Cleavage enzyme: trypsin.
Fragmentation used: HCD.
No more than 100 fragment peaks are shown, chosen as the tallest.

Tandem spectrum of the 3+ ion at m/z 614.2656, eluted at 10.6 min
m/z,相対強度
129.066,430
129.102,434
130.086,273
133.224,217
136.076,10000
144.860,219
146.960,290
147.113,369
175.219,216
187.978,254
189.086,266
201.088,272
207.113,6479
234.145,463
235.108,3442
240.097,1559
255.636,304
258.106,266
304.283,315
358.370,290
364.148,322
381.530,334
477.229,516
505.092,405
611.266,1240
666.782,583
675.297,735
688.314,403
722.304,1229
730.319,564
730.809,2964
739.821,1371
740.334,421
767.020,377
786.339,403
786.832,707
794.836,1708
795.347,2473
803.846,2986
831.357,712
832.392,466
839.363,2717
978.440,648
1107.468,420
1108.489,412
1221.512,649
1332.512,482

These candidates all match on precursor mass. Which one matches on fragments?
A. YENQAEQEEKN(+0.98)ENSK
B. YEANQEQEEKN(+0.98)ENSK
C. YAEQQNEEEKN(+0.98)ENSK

C

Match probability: 90%
Also possible: YAEQQNEEEKNEN(+0.98)SK 5%
Matched peaks, taking the likeliest candidate: y(1)-H2O at 129.102; y(1)-NH3 at 130.086; imm Y at 136.076; y(1) at 147.113; int(AE) at 201.088; a(2) at 207.113; y(2) at 234.145; b(2) at 235.108; int(EQ-H2O) at 240.097; int(EQ) at 258.106; b(3) at 364.148; y(4) at 477.229; y(10)++ at 611.266; y(11)-NH3++ at 666.782; y(11)++ at 675.297; y(12)-H2O++ at 730.319; y(12)-NH3++ at 730.809; y(13)-H2O++ at 794.836; y(13)++ at 803.846; y(14)++ at 839.363; y(8) at 978.440; y(9) at 1107.468; y(10) at 1221.512